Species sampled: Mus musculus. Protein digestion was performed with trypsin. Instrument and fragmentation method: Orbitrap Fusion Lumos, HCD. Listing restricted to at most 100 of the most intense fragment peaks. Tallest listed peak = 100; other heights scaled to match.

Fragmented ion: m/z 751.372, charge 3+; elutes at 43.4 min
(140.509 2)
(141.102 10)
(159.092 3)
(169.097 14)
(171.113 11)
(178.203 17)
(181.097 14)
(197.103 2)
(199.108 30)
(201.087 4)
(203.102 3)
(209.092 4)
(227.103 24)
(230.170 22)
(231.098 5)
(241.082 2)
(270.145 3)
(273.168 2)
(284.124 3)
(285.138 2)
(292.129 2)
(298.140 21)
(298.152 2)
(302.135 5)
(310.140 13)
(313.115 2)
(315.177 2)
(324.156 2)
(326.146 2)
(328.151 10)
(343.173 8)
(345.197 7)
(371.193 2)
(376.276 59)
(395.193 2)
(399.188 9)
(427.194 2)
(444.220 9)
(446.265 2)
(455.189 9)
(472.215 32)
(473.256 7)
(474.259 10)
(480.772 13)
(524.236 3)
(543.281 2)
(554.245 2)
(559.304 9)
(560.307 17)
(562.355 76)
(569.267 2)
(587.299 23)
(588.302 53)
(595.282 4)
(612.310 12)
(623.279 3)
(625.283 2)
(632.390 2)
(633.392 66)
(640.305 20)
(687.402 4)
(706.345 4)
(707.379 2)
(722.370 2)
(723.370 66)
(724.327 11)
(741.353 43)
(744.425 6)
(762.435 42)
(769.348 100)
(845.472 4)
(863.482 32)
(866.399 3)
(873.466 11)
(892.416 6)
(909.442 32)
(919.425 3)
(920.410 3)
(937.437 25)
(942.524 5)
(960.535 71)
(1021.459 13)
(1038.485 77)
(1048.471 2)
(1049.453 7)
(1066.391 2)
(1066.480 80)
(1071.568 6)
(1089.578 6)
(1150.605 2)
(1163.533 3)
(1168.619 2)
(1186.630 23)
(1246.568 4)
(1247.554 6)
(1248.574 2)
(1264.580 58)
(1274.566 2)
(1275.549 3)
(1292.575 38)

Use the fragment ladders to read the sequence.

The precursor at m/z 751.372 with charge 3+ has a neutral mass of 2251.094 Da.

y series | from C-terminus | start H2O + H+ (19.018):
y1 376.276: +357.258 = K(+229.16)
y2 562.355: +186.079 = W
y3 633.392: +71.037 = A
y4 762.435: +129.043 = E
y5 863.482: +101.047 = T
y6 960.535: +97.053 = P
y7 1089.578: +129.043 = E
y8 1186.630: +97.052 = P
Delta mass, final y ion to intact peptide (MH+): 1065.47 = an unresolved gap

Beginning at a proton (1.007), read the b ions from the N-terminus:
b? 343.173: +342.166 = possibly R + W
b? 472.215: +129.042 = E
b? 569.267: +97.052 = P
b? 640.305: +71.038 = A
b? 769.348: +129.043 = E
b? 866.399: +97.051 = P
b? 937.437: +71.038 = A
b? 1066.480: +129.043 = E
b? 1163.533: +97.053 = P
b? 1292.575: +129.042 = E

Result: <gap 342.166>EPAEPAEPEPTEAWK[TMT6plex], incomplete where a mass is shown.

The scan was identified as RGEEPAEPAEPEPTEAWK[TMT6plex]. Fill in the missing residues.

342.166: RGE, 342.165 by calculation
Total: 2251.096 Da calculated, 2251.094 Da from the precursor.

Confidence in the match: firm, 99%
What each peak is:
ion	m/z
y1	376.276
y2	562.355
y3	633.392
y4	762.435
y5	863.482
y6	960.535
y6^2	480.772
y7	1089.578
y8	1186.630
b3	343.173
b4	472.215
b5	569.267
b5^2	285.138
b6	640.305
b7	769.348
b8	866.399
b9	937.437
b10	1066.480
b11	1163.533
b12	1292.575
y2-NH3^2	273.168
y4-H2O	744.425
y5-H2O	845.472
y6-H2O	942.524
y7-H2O	1071.568
y8-H2O	1168.619
b2-NH3	197.103
b3-NH3	326.146
b4-NH3	455.189
b6-NH3	623.279
b9-H2O	919.425
b9-NH3	920.410
b10-H2O	1048.471
b10-NH3	1049.453
b12-H2O	1274.566
b12-NH3	1275.549
a3	315.177
a4	444.220
a6	612.310
a7	741.353
a9	909.442
a10	1038.485
a12	1264.580
internal PA-CO	141.102
internal PA	169.097
internal PT-CO	171.113
internal PT-H2O	181.097
internal PT	199.108
internal AE	201.087
internal TE-CO	203.102
internal EP-H2O	209.092
internal EP	227.103
internal TE	231.098
internal TEA-H2O	284.124
internal EPA	298.140
internal TEA	302.135
internal EPT-H2O	310.140
internal PEP	324.156
internal EPT	328.151
internal PAEP	395.193
internal PTEA	399.188
internal PAEPE	524.236
internal PEPTE	554.245
internal PEPTEA	625.283
imm W	159.092
whole tag	230.170